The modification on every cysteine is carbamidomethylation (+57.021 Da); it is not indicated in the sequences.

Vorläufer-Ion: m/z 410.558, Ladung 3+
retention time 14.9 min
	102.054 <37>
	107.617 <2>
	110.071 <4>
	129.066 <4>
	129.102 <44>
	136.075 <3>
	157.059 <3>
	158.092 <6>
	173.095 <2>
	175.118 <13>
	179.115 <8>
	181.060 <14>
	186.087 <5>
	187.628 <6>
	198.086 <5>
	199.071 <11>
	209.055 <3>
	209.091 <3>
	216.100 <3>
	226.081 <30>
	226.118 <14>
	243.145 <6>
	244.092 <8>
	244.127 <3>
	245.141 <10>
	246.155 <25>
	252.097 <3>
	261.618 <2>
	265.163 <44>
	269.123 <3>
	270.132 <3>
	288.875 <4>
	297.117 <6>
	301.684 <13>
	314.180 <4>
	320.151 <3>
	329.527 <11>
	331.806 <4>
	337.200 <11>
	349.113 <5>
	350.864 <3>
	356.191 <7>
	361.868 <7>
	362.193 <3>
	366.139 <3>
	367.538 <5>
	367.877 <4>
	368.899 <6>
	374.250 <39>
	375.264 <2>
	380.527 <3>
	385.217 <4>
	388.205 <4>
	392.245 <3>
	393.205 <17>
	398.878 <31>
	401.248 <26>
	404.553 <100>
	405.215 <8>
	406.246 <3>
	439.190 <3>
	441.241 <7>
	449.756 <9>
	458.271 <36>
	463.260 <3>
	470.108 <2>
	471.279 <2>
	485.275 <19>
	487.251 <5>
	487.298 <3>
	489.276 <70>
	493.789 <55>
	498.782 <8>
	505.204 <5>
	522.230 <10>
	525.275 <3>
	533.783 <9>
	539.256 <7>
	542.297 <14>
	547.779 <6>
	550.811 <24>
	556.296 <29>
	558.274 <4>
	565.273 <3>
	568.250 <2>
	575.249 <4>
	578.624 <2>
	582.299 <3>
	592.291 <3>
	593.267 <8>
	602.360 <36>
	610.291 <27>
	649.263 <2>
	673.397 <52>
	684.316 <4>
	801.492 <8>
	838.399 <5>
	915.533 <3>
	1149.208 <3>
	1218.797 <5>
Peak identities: y1 175.12 | y2 246.16 | y3 374.25 | y3++ 187.63 | y4 489.28 | y4++ 245.14 | y5 602.36 | y5++ 301.68 | y6 673.40 | y6++ 337.20 | y7 801.49 | y7++ 401.25 | y8 915.53 | y8++ 458.27 | y9++ 493.79 | y9+++ 329.53 | y10++ 550.81 | b2 244.09 | y1-NH3 158.09 | y3-NH3++ 179.12 | y7-H2O++ 392.25 | y8-NH3++ 449.76 | y9-NH3++ 485.28 | y10-NH3++ 542.30 | b2-H2O 226.08 | b3-H2O 297.12 | b5-H2O 539.26 | b5-H2O++ 270.13 | b6-H2O 610.29 | b7-H2O++ 362.19 | b8-H2O 838.40 | a1 102.05 | a2 216.10 | precursor-H2O+++ 404.55 | int(NA) 186.09 | int(NK) 243.15 | int(DK) 244.13 | int(ANK) 314.18 | int(ANKA) 385.22
Peptide: ENANKALDKAR
Estimated confidence: confident
PTMs: none | Formula: C50H88N18O18 | Calculated monoisotopic mass: 1228.6524 Da | Share of listed intensity explained: 64% | Cleavages seen: 10 of 10 | Stretches of unproven order: none

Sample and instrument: Species of origin: Homo sapiens. The experiment used HCD for fragmentation.